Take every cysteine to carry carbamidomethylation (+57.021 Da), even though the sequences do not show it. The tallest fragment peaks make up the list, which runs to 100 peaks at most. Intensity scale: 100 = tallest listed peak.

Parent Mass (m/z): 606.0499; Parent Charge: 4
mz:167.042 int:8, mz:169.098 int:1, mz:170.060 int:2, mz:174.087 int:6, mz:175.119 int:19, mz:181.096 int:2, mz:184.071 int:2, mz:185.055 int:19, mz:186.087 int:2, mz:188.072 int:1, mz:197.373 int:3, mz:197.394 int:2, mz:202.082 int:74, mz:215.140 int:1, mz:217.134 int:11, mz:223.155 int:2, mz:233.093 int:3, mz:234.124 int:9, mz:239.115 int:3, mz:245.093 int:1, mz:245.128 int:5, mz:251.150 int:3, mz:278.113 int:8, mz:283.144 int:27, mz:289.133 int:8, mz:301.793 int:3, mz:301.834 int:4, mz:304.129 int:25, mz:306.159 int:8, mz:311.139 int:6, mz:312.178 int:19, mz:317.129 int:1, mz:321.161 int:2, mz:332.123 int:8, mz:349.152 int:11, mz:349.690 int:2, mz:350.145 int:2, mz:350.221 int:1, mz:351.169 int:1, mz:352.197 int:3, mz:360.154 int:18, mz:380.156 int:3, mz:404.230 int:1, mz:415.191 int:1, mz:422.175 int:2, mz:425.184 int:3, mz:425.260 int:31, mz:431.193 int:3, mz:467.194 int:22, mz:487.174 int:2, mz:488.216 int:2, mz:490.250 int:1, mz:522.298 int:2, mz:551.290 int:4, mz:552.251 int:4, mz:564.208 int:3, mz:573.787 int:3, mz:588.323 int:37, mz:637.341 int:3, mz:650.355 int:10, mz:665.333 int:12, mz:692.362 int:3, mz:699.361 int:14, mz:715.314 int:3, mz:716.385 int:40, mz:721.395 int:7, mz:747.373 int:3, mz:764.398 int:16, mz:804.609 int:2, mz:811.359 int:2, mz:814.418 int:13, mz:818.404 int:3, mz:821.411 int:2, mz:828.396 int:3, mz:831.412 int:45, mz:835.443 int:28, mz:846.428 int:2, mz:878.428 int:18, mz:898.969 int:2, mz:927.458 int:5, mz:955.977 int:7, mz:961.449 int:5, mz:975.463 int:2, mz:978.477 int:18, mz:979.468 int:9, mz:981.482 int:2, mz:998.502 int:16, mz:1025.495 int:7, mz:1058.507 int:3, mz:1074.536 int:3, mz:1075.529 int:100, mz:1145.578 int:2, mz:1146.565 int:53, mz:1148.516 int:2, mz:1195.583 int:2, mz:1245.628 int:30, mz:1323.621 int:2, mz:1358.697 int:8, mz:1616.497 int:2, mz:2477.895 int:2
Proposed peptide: SNFYNAQTHLVAPFDQYLHR (secure, 99%)
Mods: none | Molecular formula: C111H157N31O31 | Calculated monoisotopic mass: 2420.1662 Da | Share of listed intensity explained: 66% | Backbone bonds with an ion: 13 of 19 | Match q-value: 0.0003 | Protein: Glucose-6-phosphate isomerase (SMACR_00816, A0A8S9A3C7) | Specificity: one end was not made by the enzyme
Annotated peaks:
ion	m/z
AP internal	169.098
a_2	174.087
y_1	175.119
b_2-H2O	184.071
b_2-NH3	185.055
NA internal	186.087
b_2	202.082
PF-CO internal	217.134
HL-CO internal	223.155
TH internal	239.115
PF internal	245.128
HL internal	251.150
YN internal	278.113
FY-CO internal	283.144
FY internal	311.139
y_2	312.178
b_3-NH3	332.123
b_3	349.152
THL internal	352.197
PFD internal	360.154
NAQT internal	415.191
NFY internal	425.184
y_3	425.260
APFD internal	431.193
PFDQ internal	488.216
y_9²⁺	573.787
y_4	588.323
y_5-NH3	699.361
y_5	716.385
y_6	831.412
y_7-NH3	961.449
y_7	978.477
y_8-NH3	1058.507
y_8	1075.529
y_9	1146.565
y_10	1245.628
y_11	1358.697

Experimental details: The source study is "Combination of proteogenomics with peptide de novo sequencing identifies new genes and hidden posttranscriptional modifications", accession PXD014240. This one is from Sordaria macrospora. Conditions of this sample: strain: R19027 (wild type); genotype: wild type; genome: PRJNA391581; material: mycelium; time: 7 days; medium: BMM liquid medium; method: trypsin digestion, pH 8. Protein cleavage by trypsin.